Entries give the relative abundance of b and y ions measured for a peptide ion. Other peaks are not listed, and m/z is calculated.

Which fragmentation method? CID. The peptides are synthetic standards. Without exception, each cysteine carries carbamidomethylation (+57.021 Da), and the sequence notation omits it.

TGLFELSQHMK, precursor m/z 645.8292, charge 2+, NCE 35
630.303 ... 100 y5
872.429 ... 88 y7
743.387 ... 80 y6
1019.498 ... 59 y8
510.253 ... 57 y8 2+
566.795 ... 32 y9 2+
595.305 ... 30 y10 2+
1144.546 ... 26 b10
272.160 ... 23 b3
415.212 ... 21 y3
1013.505 ... 21 b9
543.271 ... 18 y4
548.271 ... 16 b5
278.153 ... 14 y2
419.229 ... 11 b4
661.356 ... 7 b6
876.446 ... 6 b8
748.388 ... 5 b7
572.776 ... 4 b10 2+
1132.582 ... 3 y9
372.197 ... 3 y6 2+
1189.603 ... 1 y10

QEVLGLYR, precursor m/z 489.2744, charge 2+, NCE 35
508.288 ... 100 y4
338.182 ... 77 y2
621.372 ... 36 y5
425.245 ... 21 y7 2+
720.440 ... 15 y6
451.266 ... 13 y3
360.724 ... 12 y6 2+
357.177 ... 8 b3
258.108 ... 7 b2
470.261 ... 6 b4
175.119 ... 4 y1
311.190 ... 2 y5 2+
640.366 ... 2 b6
803.430 ... 1 b7
527.282 ... 1 b5
849.483 ... 1 y7
254.648 ... 1 y4 2+

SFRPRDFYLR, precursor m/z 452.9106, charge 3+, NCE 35
380.198 ... 100 b6 2+
483.761 ... 96 y7 2+
598.335 ... 51 y4
591.806 ... 29 b9 2+
535.264 ... 24 b8 2+
322.685 ... 19 b5 2+
175.119 ... 19 y1
391.209 ... 14 b3
713.362 ... 13 y5
288.203 ... 12 y2
235.108 ... 8 b2
435.235 ... 6 y6 2+
644.363 ... 3 b5
357.184 ... 2 y5 2+
561.812 ... 2 y8 2+
635.346 ... 1 y9 2+
226.137 ... 1 y3 2+
759.390 ... 1 b6
299.671 ... 1 y4 2+
196.108 ... 1 b3 2+
488.262 ... 1 b4
1069.521 ... 1 b8
906.458 ... 1 b7
966.516 ... 1 y7
869.463 ... 1 y6
451.266 ... 1 y3

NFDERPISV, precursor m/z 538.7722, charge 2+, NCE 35
815.426 ... 100 y7
480.233 ... 40 b8 2+
262.119 ... 31 b2
872.426 ... 30 b7
700.399 ... 20 y6
662.289 ... 18 b5
415.255 ... 17 y4
481.751 ... 16 y8 2+
205.118 ... 15 y2
571.356 ... 13 y5
506.188 ... 7 b4
377.146 ... 6 b3
959.458 ... 4 b8
436.717 ... 4 b7 2+
962.494 ... 1 y8
759.342 ... 1 b6
318.202 ... 1 y3
380.175 ... 1 b6 2+
286.182 ... 1 y5 2+
408.217 ... 1 y7 2+
331.648 ... 1 b5 2+

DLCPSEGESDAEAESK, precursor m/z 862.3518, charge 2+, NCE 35
1335.555 ... 100 y13
748.296 ... 61 y14 2+
749.331 ... 34 y7
1022.427 ... 29 y10
668.281 ... 28 y13 2+
389.149 ... 24 b3
836.363 ... 13 y8
702.276 ... 10 b6
434.225 ... 6 y4
1490.559 ... 6 b14
1151.470 ... 6 y11
888.340 ... 6 b8
1290.479 ... 5 b12
563.267 ... 4 y5
634.304 ... 4 y6
965.406 ... 4 y9
1361.516 ... 4 b13
1161.436 ... 3 b11
1238.502 ... 2 y12
759.298 ... 2 b7
975.372 ... 2 b9
1495.585 ... 2 y14
363.187 ... 2 y3
483.207 ... 2 y9 2+
804.838 ... 2 y15 2+
1090.399 ... 1 b10
1577.591 ... 1 b15
486.202 ... 1 b4
619.755 ... 1 y12 2+
573.234 ... 1 b5
576.239 ... 1 y11 2+
418.685 ... 1 y8 2+

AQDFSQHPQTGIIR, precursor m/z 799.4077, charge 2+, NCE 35
784.468 ... 100 y7
921.526 ... 32 y8
814.348 ... 27 b7
699.860 ... 18 y12 2+
642.346 ... 17 y11 2+
1136.617 ... 9 y10
1049.585 ... 7 y9
559.356 ... 6 y5
1423.696 ... 5 b13
458.309 ... 4 y4
568.812 ... 4 y10 2+
677.289 ... 4 b6
315.130 ... 4 b3
687.415 ... 4 y6
1039.459 ... 3 b9
461.267 ... 3 y8 2+
1310.612 ... 3 b12
549.230 ... 3 b5
1398.712 ... 3 y12
1140.507 ... 2 b10
288.203 ... 2 y2
462.198 ... 2 b4
911.401 ... 1 b8
1283.686 ... 1 y11
599.268 ... 1 b11 2+
525.296 ... 1 y9 2+
401.287 ... 1 y3
712.352 ... 1 b13 2+
1197.528 ... 1 b11
392.737 ... 1 y7 2+
456.204 ... 1 b8 2+
655.810 ... 1 b12 2+
520.233 ... 1 b9 2+

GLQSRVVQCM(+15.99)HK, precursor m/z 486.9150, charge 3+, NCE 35
644.816 ... 100 y10 2+
580.787 ... 44 y9 2+
719.296 ... 11 y5
171.113 ... 10 b2
591.238 ... 7 y4
641.373 ... 7 b6
656.816 ... 7 b11 2+
537.271 ... 6 y8 2+
459.220 ... 4 y7 2+
542.305 ... 4 b5
409.686 ... 3 y6 2+
370.724 ... 3 b7 2+
740.441 ... 3 b7
818.365 ... 3 y6
321.190 ... 2 b6 2+
299.171 ... 2 b3
360.152 ... 2 y5 2+
271.656 ... 2 b5 2+
434.754 ... 2 b8 2+
431.207 ... 2 y3
701.358 ... 2 y11 2+
386.203 ... 1 b4
296.123 ... 1 y4 2+
514.769 ... 1 b9 2+
917.433 ... 1 y7
868.500 ... 1 b8
284.172 ... 1 y2
147.113 ... 1 y1
588.287 ... 1 b10 2+
216.107 ... 1 y3 2+
1175.566 ... 1 b10
1160.566 ... 1 y9

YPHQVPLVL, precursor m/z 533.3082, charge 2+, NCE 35
467.761 ... 100 b8 2+
625.309 ... 18 b5
441.307 ... 17 y4
835.446 ... 13 b7
418.227 ... 12 b7 2+
934.515 ... 10 b8
231.170 ... 4 y2
722.362 ... 1 b6
398.182 ... 1 b3
361.685 ... 1 b6 2+
805.493 ... 1 y7
261.123 ... 1 b2
540.376 ... 1 y5
668.434 ... 1 y6
344.254 ... 1 y3
526.241 ... 1 b4
451.777 ... 1 y8 2+
403.250 ... 1 y7 2+
902.546 ... 1 y8
313.158 ... 1 b5 2+

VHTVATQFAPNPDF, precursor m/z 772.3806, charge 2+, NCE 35
955.500 ... 100 b9
589.262 ... 70 y5
1166.595 ... 42 b11
378.166 ... 36 y3
884.462 ... 28 b8
660.299 ... 28 y6
689.841 ... 20 b13 2+
737.394 ... 8 b7
807.367 ... 7 y7
935.426 ... 6 y8
1036.473 ... 5 y9
609.336 ... 5 b6
508.288 ... 4 b5
583.801 ... 3 b11 2+
1107.510 ... 3 y10
492.209 ... 3 y4
1052.552 ... 3 b10
437.251 ... 1 b4
281.113 ... 1 y2
632.328 ... 1 b12 2+
1307.627 ... 1 y12
237.135 ... 1 b2
338.182 ... 1 b3
1206.579 ... 1 y11
1378.675 ... 1 b13
478.253 ... 1 b9 2+
722.846 ... 1 y13 2+
369.201 ... 1 b7 2+
1263.648 ... 1 b12

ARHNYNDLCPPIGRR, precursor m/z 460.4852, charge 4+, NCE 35
599.311 ... 100 y10 2+
428.235 ... 54 y7 2+
542.290 ... 50 y9 2+
348.219 ... 37 y6 2+
484.566 ... 34 b12 3+
484.777 ... 34 y8 2+
321.659 ... 31 b5 2+
436.194 ... 30 b7 2+
378.680 ... 26 b6 2+
479.247 ... 20 b4
365.204 ... 16 b3
240.127 ... 14 b4 2+
454.231 ... 14 y11 3+
680.843 ... 12 y11 2+
299.693 ... 8 y5 2+
492.736 ... 7 b8 2+
388.242 ... 7 y3
572.751 ... 6 b9 2+
589.966 ... 5 y14 3+
228.146 ... 4 b2
598.378 ... 4 y5
175.119 ... 3 y1
382.170 ... 3 b9 3+
642.311 ... 3 b5
555.607 ... 3 b14 3+
537.932 ... 3 y13 3+
414.521 ... 3 b10 3+
183.106 ... 2 b3 2+
361.862 ... 2 y9 3+
695.431 ... 2 y6
501.326 ... 2 y4
446.872 ... 2 b11 3+
331.220 ... 2 y2
621.278 ... 2 b10 2+
251.166 ... 1 y4 2+
737.865 ... 1 y12 2+
503.574 ... 1 b13 3+
328.826 ... 1 b8 3+
871.381 ... 1 b7
323.520 ... 1 y8 3+
756.354 ... 1 b6
855.462 ... 1 y7
285.825 ... 1 y7 3+
291.132 ... 1 b7 3+
984.465 ... 1 b8
806.394 ... 1 y13 2+
669.804 ... 1 b11 2+
200.131 ... 1 y5 3+
968.546 ... 1 y8
232.482 ... 1 y6 3+
166.114 ... 1 y2 2+
130.085 ... 1 y3 3+
160.421 ... 1 b4 3+
1144.495 ... 1 b9
194.624 ... 1 y3 2+

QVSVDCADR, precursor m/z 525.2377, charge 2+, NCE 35
636.241 ... 100 y5
822.341 ... 42 y7
411.674 ... 30 y7 2+
361.183 ... 12 y3
228.134 ... 9 b2
735.309 ... 9 y6
290.146 ... 7 y2
175.119 ... 6 y1
368.158 ... 4 y6 2+
521.214 ... 3 y4
315.166 ... 2 b3
529.262 ... 1 b5
875.356 ... 1 b8
414.235 ... 1 b4
461.208 ... 1 y8 2+
318.624 ... 1 y5 2+
921.409 ... 1 y8
261.110 ... 1 y4 2+
760.329 ... 1 b7
689.292 ... 1 b6